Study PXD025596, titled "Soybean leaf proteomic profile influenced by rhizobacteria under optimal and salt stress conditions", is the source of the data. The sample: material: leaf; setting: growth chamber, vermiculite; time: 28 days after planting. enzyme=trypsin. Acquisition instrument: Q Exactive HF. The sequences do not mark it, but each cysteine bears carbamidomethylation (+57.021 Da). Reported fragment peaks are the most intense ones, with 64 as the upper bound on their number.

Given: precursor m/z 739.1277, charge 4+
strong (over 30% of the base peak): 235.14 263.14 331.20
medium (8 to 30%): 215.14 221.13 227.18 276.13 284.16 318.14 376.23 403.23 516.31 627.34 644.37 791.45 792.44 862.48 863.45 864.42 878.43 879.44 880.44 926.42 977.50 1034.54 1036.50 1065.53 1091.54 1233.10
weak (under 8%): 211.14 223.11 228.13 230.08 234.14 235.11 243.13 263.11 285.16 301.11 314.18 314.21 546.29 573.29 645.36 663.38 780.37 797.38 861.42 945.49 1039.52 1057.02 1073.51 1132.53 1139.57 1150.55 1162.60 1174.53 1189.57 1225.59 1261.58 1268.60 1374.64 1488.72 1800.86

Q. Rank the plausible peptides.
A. YVILSTFPERPTTDEINDAFQGKPSK - 99%

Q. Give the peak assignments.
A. 234.14 is y2 +SK | 331.20 is y3 +P | 516.31 is y5 +GK | 644.37 is y6 +Q | 791.45 is y7 +F | 862.48 is y8 +A | 977.50 is y9 +D | 1091.54 is y10 +N | 546.29 is y10 2+ | 1065.53 is y19 2+ | 1189.57 is y21 2+ +TF | 1233.10 is y22 2+ +S | 263.14 is b2 +YV | 376.23 is b3 +I | 314.18 is y3-NH3 | 627.34 is y6-NH3 | 1057.02 is y19-NH3 2+ | 1073.51 is b19-NH3 2+ | 235.14 is a2 | 215.14 is int EI-CO | 227.18 is int IL | 228.13 is int IN | 230.08 is int ND | 243.13 is int EI | 276.13 is int FQ | 301.11 is int NDA | 314.21 is int ILS

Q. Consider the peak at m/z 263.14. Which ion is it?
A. Identity of m/z 263.14: b2 - the first 2 residues (YV), charge 1+.

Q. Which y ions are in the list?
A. y2, y3, y5, y6, y7, y8, y9, y10, y19, y21 and y22.